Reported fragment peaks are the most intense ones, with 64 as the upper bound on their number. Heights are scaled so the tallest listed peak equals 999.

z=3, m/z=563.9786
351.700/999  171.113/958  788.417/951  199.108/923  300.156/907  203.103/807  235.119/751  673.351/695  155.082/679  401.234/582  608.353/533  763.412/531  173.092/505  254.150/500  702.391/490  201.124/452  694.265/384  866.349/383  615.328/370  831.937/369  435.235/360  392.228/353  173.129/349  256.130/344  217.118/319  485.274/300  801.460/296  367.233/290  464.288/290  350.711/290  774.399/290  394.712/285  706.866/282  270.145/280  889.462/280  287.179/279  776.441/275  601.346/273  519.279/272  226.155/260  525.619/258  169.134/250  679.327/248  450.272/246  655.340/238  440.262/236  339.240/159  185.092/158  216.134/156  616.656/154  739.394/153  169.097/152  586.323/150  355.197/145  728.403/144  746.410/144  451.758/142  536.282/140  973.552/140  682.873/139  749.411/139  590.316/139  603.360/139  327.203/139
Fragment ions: y2 = 217.118, y5 = 519.279, y6 = 590.316, y8 = 788.417, y8^2 = 394.712, y9 = 889.462, y15^2 = 746.410, b2 = 199.108, b3 = 256.130, b4 = 355.197, b7 = 702.391, b7^2 = 351.700, b8 = 801.460, b8^2 = 401.234, b9^2 = 451.758, b12^2 = 586.323, y7-18 = 673.351, b5-18 = 450.272, b8-18^2 = 392.228, b15-18^2 = 728.403, a2 = 171.113, a4 = 327.203, internal PGV = 254.150, internal PTA = 270.145, internal TPT = 300.156, internal PGVL = 367.233, internal PHVT = 435.235, internal PGVLP = 464.288, internal PTASK = 485.274, internal PGVLPH = 601.346
Proposed sequence: TPGVLPHVTPTASKSTP
Reliability: high
Modified residues: none
Calculated mass: 1688.9097 Da
Precursor error: +2.5 ppm
Matched intensity: 53%
Protein match: Porimin (Tmem123, Q91Z22)
Organism: Mus musculus

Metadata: Proteolytic digestion was not part of the sample preparation. The data come from Q Exactive.